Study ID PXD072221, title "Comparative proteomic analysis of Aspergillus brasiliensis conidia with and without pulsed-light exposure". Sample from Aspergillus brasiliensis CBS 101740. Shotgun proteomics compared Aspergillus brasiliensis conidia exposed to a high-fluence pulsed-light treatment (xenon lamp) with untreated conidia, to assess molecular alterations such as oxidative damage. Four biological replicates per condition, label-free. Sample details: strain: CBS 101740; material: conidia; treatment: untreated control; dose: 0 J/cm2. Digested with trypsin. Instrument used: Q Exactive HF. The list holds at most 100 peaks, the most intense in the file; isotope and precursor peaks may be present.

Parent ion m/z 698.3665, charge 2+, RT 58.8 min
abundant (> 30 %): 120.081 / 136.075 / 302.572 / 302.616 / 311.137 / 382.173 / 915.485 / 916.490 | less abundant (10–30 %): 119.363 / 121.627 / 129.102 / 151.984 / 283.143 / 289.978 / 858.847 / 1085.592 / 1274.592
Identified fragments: [(915.485, "y9+"), (1085.592, "y11+ +AV"), (311.137, "b2+ +FY"), (382.173, "b3+ +A"), (283.143, "a2+"), (120.081, "Imm-F"), (136.075, "Imm-Y"), (916.490, "y9+ M+1")]
Interpretation: FYAVPDSVIASAR [0.90]
Formula: C64H98N16O19
Precursor mass error: -0.7 ppm
Matched intensity: 59%
Protein: PRP1 splicing factor N-terminal domain-containing protein (ASPBRDRAFT_116606, A0A1L9UV42)
Taxon: Aspergillus brasiliensis
Observed mass: 1394.718 Da